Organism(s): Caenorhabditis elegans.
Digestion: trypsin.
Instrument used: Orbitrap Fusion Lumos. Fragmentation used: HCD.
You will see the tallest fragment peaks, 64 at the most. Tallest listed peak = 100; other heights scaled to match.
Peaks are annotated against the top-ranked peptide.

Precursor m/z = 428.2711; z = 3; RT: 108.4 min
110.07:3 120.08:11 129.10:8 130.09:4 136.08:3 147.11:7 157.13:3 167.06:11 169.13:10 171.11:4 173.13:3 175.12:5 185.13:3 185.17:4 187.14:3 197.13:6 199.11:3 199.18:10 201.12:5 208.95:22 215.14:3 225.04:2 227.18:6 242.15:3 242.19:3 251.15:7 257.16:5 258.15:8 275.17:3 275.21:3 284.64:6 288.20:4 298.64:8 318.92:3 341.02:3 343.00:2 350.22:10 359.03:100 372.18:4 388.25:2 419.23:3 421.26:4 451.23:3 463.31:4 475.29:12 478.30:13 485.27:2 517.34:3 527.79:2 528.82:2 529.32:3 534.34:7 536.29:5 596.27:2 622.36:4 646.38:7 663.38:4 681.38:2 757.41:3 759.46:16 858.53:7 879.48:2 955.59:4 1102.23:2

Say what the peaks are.
* 759.46 = y6
* 478.30 = y8++
* 199.18 = a2
* 129.10 = y1-H2O
* 858.53 = y7
* 646.38 = y5
* 147.11 = y1
* 227.18 = b2
* 955.59 = y8
* 130.09 = y1-NH3
* 372.18 = internal-LEE
* 421.26 = y7-NH3++
* 275.21 = y2
* 517.34 = y4
* 681.38 = internal-PVLEEL
* 528.82 = y9++

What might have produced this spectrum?
1. ILTPVLEELKK, confident
Probable co-eluting peptide: VIHLAEFSLQK (3+, m/z 428.92): y2 275.17, b3 350.22, b4 463.31, y4 475.29, b5 534.34, y5 622.36, b6 663.38